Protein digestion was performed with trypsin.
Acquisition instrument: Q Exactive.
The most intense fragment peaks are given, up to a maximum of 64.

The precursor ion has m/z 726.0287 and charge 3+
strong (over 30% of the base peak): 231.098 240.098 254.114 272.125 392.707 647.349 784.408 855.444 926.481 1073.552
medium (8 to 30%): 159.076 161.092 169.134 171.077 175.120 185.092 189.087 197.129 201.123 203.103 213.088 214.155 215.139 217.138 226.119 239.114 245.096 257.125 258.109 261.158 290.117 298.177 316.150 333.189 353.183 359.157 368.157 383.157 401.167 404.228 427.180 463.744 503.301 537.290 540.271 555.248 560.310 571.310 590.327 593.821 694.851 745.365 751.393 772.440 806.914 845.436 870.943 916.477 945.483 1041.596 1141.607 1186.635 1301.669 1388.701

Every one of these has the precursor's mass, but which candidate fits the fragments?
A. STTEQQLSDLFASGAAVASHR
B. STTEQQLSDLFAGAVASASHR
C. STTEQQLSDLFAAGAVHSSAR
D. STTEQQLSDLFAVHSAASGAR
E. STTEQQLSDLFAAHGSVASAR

STTEQQLSDLFAAHGSVASAR, listed as E. Matched b and y ions per candidate: 12 for A, 12 for B, 15 for C, 12 for D and 18 for E.

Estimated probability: 99%
Ion assignments:
mz,ion
647.349,y7
784.408,y8
926.481,y10
855.444,y9
1073.552,y11
240.098,internal EQ-H2O
272.125,b3-H2O
392.707,y8²⁺
231.098,internal TE
316.150,internal LSD
171.077,b2-H2O
694.851,y14²⁺
203.103,internal TT
257.125,internal QQ
175.120,y1
1388.701,y14
189.087,b2
161.092,a2
751.393,y15²⁺
1186.635,y12
590.327,y6
463.744,y10²⁺
185.092,internal TT-H2O
213.088,internal TE-H2O
359.157,internal TEQ
593.821,y12²⁺
401.167,b4-H2O
261.158,internal LF
404.228,y4
806.914,y16-NH3²⁺
870.943,y17-NH3²⁺
258.109,internal EQ
201.123,internal LS
159.076,internal AS
333.189,y3
1301.669,y13